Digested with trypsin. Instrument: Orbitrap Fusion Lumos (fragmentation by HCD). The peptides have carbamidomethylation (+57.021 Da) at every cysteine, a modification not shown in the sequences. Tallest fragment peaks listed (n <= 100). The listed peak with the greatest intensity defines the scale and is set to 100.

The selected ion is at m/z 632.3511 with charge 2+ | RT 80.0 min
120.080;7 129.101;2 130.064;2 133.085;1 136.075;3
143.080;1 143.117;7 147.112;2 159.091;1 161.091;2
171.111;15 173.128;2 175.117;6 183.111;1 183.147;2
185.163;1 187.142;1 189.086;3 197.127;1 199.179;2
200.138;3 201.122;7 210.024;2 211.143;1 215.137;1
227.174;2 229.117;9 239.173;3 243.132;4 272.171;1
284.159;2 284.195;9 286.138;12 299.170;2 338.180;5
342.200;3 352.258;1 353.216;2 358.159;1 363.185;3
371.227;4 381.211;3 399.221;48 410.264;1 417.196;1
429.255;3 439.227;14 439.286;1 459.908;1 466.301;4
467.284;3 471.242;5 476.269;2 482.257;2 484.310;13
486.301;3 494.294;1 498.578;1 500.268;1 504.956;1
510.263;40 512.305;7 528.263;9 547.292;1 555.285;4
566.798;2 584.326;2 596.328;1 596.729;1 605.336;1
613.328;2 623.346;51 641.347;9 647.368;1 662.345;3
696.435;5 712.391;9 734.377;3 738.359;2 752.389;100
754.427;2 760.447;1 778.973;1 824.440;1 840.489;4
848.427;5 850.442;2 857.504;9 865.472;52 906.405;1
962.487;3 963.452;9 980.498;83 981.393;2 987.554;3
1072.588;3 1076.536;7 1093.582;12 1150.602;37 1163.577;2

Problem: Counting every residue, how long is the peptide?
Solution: The peptide is 11 residues long.

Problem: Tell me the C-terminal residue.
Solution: The residue is arginine (R).

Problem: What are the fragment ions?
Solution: {"175.12": "y1", "338.18": "y2", "439.23": "y3", "510.26": "y4", "623.35": "y5", "752.39": "y6", "865.47": "y7", "980.50": "y8", "1093.58": "y9", "547.29": "y9(2+)", "1150.60": "y10", "171.11": "b2", "284.20": "b3", "399.22": "b4", "512.31": "b5", "641.35": "b6", "754.43": "b7", "605.34": "y5-H2O", "734.38": "y6-H2O", "962.49": "y8-H2O", "566.80": "y10-H2O(2+)", "381.21": "b4-H2O", "494.29": "b5-H2O", "143.12": "a2", "371.23": "a4", "484.31": "a5", "201.12": "internal-LD-CO", "215.14": "internal-IE-CO", "229.12": "internal-LD", "243.13": "internal-IE", "286.14": "internal-GLD", "342.20": "internal-LDI", "358.16": "internal-DIE", "471.24": "internal-LDIE", "136.08": "Imm-Y"}

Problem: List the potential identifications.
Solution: LGLDIEIATYR
Match probability: 99%
Likely interfering peptide: TSLDWWITDK, charge 2, m/z 632.81; its peaks: y1 147.11, b2 189.09, y3 363.19, b4 417.20, y4 476.27, y5 662.35, y6 848.43, y7 963.45, y8 1076.54